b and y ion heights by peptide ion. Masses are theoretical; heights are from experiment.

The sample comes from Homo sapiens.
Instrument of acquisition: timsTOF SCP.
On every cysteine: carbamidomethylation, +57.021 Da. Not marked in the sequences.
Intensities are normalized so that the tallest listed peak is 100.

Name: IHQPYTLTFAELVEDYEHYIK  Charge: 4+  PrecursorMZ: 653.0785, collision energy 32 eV
251.1503	68	b2
370.6899	73	b6 2+
379.2088	69	b3
423.2602	55	y3
427.2320	82	b7 2+
477.7558	57	b8 2+
560.3191	45	y4
598.2852	68	y9 2+
639.3250	38	b5
654.8271	26	y10 2+
689.3617	7	y5
719.3484	60	y11 2+
740.3726	58	b6
754.8670	61	y12 2+
828.4012	100	y13 2+
852.4250	43	y6
853.4567	43	b7
878.9250	89	y14 2+
879.4409	69	b15 2+
954.5043	15	b8
967.4520	51	y7
1096.4945	46	y8
1172.6099	27	b10
1195.5630	36	y9
1301.6525	15	b11
1308.6471	7	y10

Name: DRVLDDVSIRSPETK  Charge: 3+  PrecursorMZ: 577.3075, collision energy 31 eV
248.1605	8	y2
371.2037	73	b3
450.7247	68	b8 2+
459.2562	86	y8 2+
484.2878	59	b4
508.7904	68	y9 2+
561.2878	40	y5
566.3038	93	y10 2+
585.3173	100	b10 2+
599.3148	86	b5
623.8173	72	y11 2+
680.3594	14	y12 2+
714.3417	99	b6
741.8810	86	b13 2+
792.4048	62	b14 2+
813.4101	32	b7
830.4730	23	y7
917.5051	40	y8

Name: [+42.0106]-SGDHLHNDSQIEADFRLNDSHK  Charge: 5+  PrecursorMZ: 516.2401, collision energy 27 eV
284.1717	20	y2
345.1537	26	b6 2+
371.2037	34	y3
402.1752	78	b7 2+
439.1572	16	b4
459.6887	96	b8 2+
503.2047	49	b9 2+
508.7672	100	y8 2+
552.2413	39	b5
566.2807	44	y9 2+
567.2339	59	b10 2+
601.7993	86	y10 2+
623.7760	37	b11 2+
666.3206	73	y11 2+
689.3002	15	b6
713.3577	23	y6
722.8626	33	y12 2+
803.3431	26	b7
1005.4020	25	b9
1133.4607	33	b10

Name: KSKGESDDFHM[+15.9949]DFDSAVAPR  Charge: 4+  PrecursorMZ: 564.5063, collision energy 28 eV
343.2088	41	y3
442.2773	60	y4
530.2933	71	b5
566.2569	100	b10 2+
600.3464	74	y6
697.2881	49	b12 2+
863.3623	97	y15 2+

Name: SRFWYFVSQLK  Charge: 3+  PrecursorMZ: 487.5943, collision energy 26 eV
388.2554	62	y3
475.2875	100	y4
574.3559	61	y5
577.2881	65	b4
687.3719	72	y10 2+
721.4243	38	y6
887.4199	23	b6

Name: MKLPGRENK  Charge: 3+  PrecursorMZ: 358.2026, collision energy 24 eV
342.2047	47	b6 2+
350.6905	100	y6 2+
373.2268	31	b3
390.1983	55	y3
407.2325	3	y7 2+
471.2800	44	y8 2+
603.3209	49	y5
700.3737	45	y6
813.4577	29	y7

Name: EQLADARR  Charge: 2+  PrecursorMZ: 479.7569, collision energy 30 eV
258.1085	64	b2
331.2201	20	y2
371.1925	22	b3
402.2572	96	y3
442.2296	48	b4
517.2841	22	y4
557.2566	18	b5
588.3212	100	y5
628.2937	7	b6
701.4053	95	y6
784.3948	41	b7
829.4639	11	y7

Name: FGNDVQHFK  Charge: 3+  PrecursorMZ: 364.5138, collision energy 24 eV
294.1812	86	y2
329.6872	75	y5 2+
387.2007	100	y6 2+
431.2401	90	y3
434.1670	71	b4
472.7329	81	y8 2+
559.2987	66	y4
658.3671	59	y5
773.3940	98	y6

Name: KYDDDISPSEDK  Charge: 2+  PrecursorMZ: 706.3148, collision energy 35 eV
262.1397	7	y2
407.1925	42	b3
478.2144	64	y4
522.2195	47	b4
575.2672	65	y5
637.2464	100	b5
662.2991	68	y6
750.3304	28	b6
837.3625	64	b7
890.4102	42	y8
1120.4641	28	y10
1150.4899	31	b10